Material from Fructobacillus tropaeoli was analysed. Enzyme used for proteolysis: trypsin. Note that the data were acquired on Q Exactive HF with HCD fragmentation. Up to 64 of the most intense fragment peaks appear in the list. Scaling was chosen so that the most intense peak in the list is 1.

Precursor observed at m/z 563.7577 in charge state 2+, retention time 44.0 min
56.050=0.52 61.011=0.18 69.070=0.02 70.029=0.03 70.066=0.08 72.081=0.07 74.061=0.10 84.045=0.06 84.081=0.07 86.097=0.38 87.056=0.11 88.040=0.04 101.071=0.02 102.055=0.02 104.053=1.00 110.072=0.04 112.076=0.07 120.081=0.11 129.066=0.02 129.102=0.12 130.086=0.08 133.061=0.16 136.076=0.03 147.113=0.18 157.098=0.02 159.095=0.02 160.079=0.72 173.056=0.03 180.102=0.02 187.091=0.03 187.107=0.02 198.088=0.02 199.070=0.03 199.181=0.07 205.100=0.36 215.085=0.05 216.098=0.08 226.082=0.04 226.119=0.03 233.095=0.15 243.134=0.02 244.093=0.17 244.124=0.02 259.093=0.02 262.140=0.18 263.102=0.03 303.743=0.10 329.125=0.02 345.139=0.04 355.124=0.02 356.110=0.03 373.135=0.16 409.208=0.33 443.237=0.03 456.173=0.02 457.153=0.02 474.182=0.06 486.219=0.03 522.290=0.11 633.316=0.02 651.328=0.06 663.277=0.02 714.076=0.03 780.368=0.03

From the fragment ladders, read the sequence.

The precursor sits at m/z 563.7577 with charge 2+, so the neutral mass is 1125.501 Da.

y series, reading in from the C-terminus, initial value water plus a proton (19.018):
y1 147.113: +128.095 = K
y2 262.140: +115.027 = D
y3 409.208: +147.068 = F
y4 522.290: +113.082 = L/I
y5 651.328: +129.038 = E
y6 780.368: +129.040 = E
Spacing between the final y ion and MH+: 346.14 = a gap that this step does not resolve

So far the sequence reads <346.14>EELFDK, with masses in place of the unread parts. Each L may be isoleucine.

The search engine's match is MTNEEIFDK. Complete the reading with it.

346.14: MTN, 346.131 by calculation
The peptide's calculated mass is 1125.501 Da.

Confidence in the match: 99%
Assignments: 147.113 is y(1), 262.140 is y(2), 409.208 is y(3), 522.290 is y(4), 651.328 is y(5), 780.368 is y(6), 233.095 is b(2), 129.102 is y(1)-H2O, 130.086 is y(1)-NH3, 633.316 is y(5)-H2O, 215.085 is b(2)-H2O, 329.125 is b(3)-H2O, 205.100 is a(2), 198.088 is internal TN-H2O, 216.098 is internal TN, 226.082 is internal NE-H2O, 243.134 is internal EI, 244.093 is internal NE, 259.093 is internal EE, 263.102 is internal FD, 345.139 is internal TNE, 355.124 is internal NEE-H2O, 373.135 is internal NEE, 474.182 is internal TNEE, 486.219 is internal NEEI, 74.061 is imm. T, 84.045 is imm. E-H2O, 84.081 is imm. K-NH3, 86.097 is imm. L/I, 87.056 is imm. N, 88.040 is imm. D, 102.055 is imm. E, 104.053 is imm. M, 120.081 is imm. F